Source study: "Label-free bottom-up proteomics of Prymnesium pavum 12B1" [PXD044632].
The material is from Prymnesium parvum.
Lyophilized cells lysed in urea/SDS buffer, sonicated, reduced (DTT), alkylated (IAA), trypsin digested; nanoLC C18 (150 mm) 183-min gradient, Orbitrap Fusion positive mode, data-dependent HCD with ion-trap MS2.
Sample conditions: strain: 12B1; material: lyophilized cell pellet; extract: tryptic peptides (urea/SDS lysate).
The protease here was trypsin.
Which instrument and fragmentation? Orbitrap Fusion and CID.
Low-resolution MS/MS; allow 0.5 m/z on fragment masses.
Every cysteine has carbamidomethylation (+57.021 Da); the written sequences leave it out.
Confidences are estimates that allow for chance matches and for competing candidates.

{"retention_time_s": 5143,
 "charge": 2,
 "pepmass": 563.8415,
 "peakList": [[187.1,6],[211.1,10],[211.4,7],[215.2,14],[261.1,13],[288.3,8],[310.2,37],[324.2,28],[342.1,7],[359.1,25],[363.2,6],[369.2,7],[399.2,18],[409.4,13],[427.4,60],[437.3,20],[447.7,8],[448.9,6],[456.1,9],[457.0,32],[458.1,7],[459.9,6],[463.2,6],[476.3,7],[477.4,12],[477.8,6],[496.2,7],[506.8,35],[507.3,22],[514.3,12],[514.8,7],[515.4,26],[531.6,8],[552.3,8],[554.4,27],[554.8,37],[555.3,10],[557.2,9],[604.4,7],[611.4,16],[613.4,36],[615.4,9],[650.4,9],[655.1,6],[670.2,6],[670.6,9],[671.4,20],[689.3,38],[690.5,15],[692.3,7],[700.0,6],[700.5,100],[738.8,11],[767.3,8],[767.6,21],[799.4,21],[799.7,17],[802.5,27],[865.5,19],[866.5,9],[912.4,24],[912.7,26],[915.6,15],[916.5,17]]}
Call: LTLVSPEVLR
Probability correct: 99%
PTMs: none
Chemical formula: C51H91N13O15
Mass error: -6.5 ppm
Backbone bonds with an ion: 6 of 9
From protein: aspartate carbamoyltransferase (AB1Y20_010463, A0AB34ISB7)
Organism: Prymnesium parvum
Measured neutral mass: 1125.668 Da
Fragment assignments:
a2: 187.1
b2: 215.2
y2: 288.3
b3-H2O: 310.2
y3-H2O: 369.2
a4: 399.2
b4-H2O: 409.4
b4: 427.4
y8++: 457.0
b5: 514.3
prec-H2O++: 554.8
b6: 611.4
y5: 613.4
y6: 700.5
y7: 799.4
y8: 912.7